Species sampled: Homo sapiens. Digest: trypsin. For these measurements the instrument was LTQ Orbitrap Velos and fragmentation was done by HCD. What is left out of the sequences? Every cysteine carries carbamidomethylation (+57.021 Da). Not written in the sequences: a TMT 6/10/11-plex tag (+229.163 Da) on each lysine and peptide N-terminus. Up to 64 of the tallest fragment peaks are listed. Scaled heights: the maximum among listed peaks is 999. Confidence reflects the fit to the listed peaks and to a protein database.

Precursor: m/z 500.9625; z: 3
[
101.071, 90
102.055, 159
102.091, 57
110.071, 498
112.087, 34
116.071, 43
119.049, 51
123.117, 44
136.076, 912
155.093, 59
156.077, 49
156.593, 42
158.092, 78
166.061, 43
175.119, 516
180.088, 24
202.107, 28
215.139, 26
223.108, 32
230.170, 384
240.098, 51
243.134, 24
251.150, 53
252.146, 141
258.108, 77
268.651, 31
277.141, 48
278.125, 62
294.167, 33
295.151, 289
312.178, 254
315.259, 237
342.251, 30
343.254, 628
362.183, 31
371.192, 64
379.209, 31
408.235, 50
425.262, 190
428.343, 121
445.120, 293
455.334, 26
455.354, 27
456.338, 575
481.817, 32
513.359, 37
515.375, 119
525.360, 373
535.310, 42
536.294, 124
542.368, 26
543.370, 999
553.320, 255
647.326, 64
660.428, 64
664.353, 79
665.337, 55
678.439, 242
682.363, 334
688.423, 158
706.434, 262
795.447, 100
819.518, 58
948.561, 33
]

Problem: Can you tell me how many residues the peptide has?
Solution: 10 residues.

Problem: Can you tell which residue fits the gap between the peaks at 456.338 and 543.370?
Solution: A gap of 87.032 fits serine (S), residue mass 87.032.

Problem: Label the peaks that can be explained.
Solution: 101.071 is imm Q, 102.055 is imm E, 110.071 is imm H, 112.087 is imm R-NH3, 136.076 is imm Y, 156.593 is y2^2, 158.092 is y1-NH3, 175.119 is y1, 215.139 is int LE-CO, 230.170 is cleaved tag, 240.098 is int EQ-H2O, 243.134 is int LE, 251.150 is int IH, 258.108 is int EQ, 268.651 is y4-NH3^2, 294.167 is y2-H2O, 295.151 is y2-NH3, 312.178 is y2, 315.259 is a1, 343.254 is b1, 371.192 is int LEQ, 379.209 is int QIH, 408.235 is y3-NH3, 425.262 is y3, 428.343 is a2, 456.338 is b2, 515.375 is a3, 525.360 is b3-H2O, 535.310 is y4-H2O, 536.294 is y4-NH3, 543.370 is b3, 553.320 is y4, 664.353 is y5-H2O, 665.337 is y5-NH3, 678.439 is a4, 682.363 is y5, 688.423 is b4-H2O, 706.434 is b4, 795.447 is y6, 819.518 is b5, 948.561 is b6

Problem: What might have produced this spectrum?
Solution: LISYLEQIHR
Certainty: 99%

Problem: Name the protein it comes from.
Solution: Carboxypeptidase E (CPE, P16870), residues 365 to 374.

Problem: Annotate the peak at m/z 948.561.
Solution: m/z 948.561: b6, the first 6 residues (LISYLE), charge 1+.